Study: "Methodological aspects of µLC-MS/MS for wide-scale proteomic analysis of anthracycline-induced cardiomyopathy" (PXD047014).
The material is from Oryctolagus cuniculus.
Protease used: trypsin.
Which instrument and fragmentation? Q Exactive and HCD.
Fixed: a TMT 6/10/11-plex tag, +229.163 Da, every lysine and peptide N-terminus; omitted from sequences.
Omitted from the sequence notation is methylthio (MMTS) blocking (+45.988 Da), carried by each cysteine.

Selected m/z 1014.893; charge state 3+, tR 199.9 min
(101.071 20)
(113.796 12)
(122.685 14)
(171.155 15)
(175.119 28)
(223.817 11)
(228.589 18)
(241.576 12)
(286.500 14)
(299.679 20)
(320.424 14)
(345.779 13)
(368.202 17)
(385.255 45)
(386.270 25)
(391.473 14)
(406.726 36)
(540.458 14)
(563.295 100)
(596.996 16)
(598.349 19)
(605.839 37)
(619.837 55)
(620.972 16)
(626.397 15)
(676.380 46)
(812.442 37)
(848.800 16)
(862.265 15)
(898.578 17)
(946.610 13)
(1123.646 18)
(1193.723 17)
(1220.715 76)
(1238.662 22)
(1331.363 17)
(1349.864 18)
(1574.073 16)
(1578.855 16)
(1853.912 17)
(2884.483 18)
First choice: RPDVDQQGLLVQEDPAGQLQLQPLR
Chance of being right: 99%
Other possibilities: none
Molecular formula: C129[13C]4H221N38[15N]O42 | Monoisotopic mass: 3041.6461 Da | Intensity explained: 57% | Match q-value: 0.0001 | Protein match: Xin actin binding repeat containing 1 (XIRP1, G1U037) | Taxon: Oryctolagus cuniculus | Measured neutral mass: 3041.657 Da
Peak identities:
101.071  immonium Q
175.119  y_1
299.679  b_3²⁺
385.255  y_3
386.270  b_1
406.726  b_5²⁺
563.295  b_8²⁺
598.349  b_3
619.837  b_9²⁺
626.397  y_5
676.380  b_10²⁺
812.442  b_5
1123.646  y_10
1220.715  y_11
1238.662  b_9